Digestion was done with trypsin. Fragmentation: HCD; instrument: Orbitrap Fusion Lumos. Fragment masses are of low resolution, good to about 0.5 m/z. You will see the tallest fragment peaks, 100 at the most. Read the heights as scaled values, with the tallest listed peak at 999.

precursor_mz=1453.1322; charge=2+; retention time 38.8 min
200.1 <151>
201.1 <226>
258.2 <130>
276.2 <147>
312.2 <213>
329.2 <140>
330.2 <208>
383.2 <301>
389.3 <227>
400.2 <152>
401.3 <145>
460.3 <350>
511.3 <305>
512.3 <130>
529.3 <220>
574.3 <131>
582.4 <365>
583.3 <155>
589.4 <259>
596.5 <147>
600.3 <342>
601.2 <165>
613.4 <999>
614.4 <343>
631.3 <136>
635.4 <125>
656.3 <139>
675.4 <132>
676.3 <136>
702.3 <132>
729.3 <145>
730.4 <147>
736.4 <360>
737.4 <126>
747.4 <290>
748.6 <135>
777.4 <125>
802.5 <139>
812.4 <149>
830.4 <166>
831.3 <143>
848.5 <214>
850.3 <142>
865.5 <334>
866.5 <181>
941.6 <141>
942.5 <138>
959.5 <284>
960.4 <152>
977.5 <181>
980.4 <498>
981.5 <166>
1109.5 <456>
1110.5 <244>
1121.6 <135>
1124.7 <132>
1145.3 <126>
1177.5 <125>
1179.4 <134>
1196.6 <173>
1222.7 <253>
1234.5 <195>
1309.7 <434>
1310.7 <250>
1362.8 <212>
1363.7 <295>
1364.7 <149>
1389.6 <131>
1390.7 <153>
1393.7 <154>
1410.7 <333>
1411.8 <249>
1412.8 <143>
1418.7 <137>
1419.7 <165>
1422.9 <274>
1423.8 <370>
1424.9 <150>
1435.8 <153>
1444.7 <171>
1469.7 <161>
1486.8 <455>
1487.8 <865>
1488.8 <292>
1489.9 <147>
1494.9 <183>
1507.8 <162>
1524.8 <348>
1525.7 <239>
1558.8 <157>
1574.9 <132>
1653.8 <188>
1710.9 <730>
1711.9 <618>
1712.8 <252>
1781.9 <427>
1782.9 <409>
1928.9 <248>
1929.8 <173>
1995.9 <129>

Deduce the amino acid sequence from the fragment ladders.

At charge 2+, a precursor m/z of 1453.1322 gives a neutral mass of 2904.250 Da.

y ladder as read from the C-terminus, with water plus a proton (19.018) as the base:
y2 276.2: +257.2 = possibly A + W, or E + K/Q, or R + T
y3 389.3: +113.1 = L/I
y4 460.3: +71.0 = A
y5 589.4: +129.1 = E
y6 736.4: +147.0 = F
y7 865.5: +129.1 = E
y8 980.4: +114.9 = D
y9 1109.5: +129.1 = E
y10 1222.7: +113.2 = L/I
y11 1309.7: +87.0 = S
y12 1410.7: +101.0 = T
y13 1524.8: +114.1 = N
y14 1653.8: +129.0 = E
y15 1710.9: +57.1 = G
y16 1781.9: +71.0 = A
y17 1928.9: +147.0 = possibly F, or M(+15.99)
Mass difference, last y ion to MH+: 976.4 = a gap (residues unknown)

Take a proton (1.007) as the start and read the b series from the N-terminus:
b2 201.1: +200.1 = possibly A + E, or C + P, or L/I + S, or T + V
b3 330.2: +129.1 = E
b5 529.3: +199.1 = possibly A + K/Q
b6 600.3: +71.0 = A
b7 747.4: +147.1 = F
b9 977.5: +230.1 = possibly D + D, or E + T, or M + V
b10 1124.7: +147.2 = possibly F, or M(+15.99)

What the steps support is [gap 200.1]E[gap 199.1]AF[gap 230.1][gap 147.2]AGENTSLEDEFEAL[gap 257.2]; they leave the rest open. I and L are not distinguished.

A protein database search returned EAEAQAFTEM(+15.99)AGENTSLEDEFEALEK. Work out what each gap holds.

- EA: calculated 200.080, observed 200.1
- AQ: calculated 199.096, observed 199.1
- TE: calculated 230.090, observed 230.1
- M(+15.99): calculated 147.035, observed 147.2
- EK: calculated 257.138, observed 257.2
Calculated mass 2904.249 Da; observed 2904.250 Da.

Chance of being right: 0.99
Peak assignments:
y2 276.2
y3 389.3
y4 460.3
y5 589.4
y6 736.4
y7 865.5
y8 980.4
y9 1109.5
y10 1222.7
y11 1309.7
y12 1410.7
y13 1524.8
y14 1653.8
y15 1710.9
y16 1781.9
y17 1928.9
b2 201.1
b3 330.2
b5 529.3
b6 600.3
b7 747.4
b9 977.5
b10 1124.7
y2-H2O 258.2
y12-NH3 1393.7
y13-NH3 1507.8
b3-H2O 312.2
b4-H2O 383.2
b5-H2O 511.3
b6-H2O 582.4
b7-H2O 729.3
b7-NH3 730.4
b8-H2O 830.4
b9-H2O 959.5
b11-H2O 1177.5
b12-H2O 1234.5
b13-H2O 1363.7
b8 or y7-NH3 848.5
b6 isotope 601.2
y6 isotope 737.4
b7 isotope 748.6
y7 isotope 866.5
y8 isotope 981.5
y9 isotope 1110.5
y11 isotope 1310.7
b13-H2O isotope 1364.7
y12 isotope 1411.8
y13 isotope 1525.7
y15 isotope 1711.9
y16 isotope 1782.9
y17 isotope 1929.8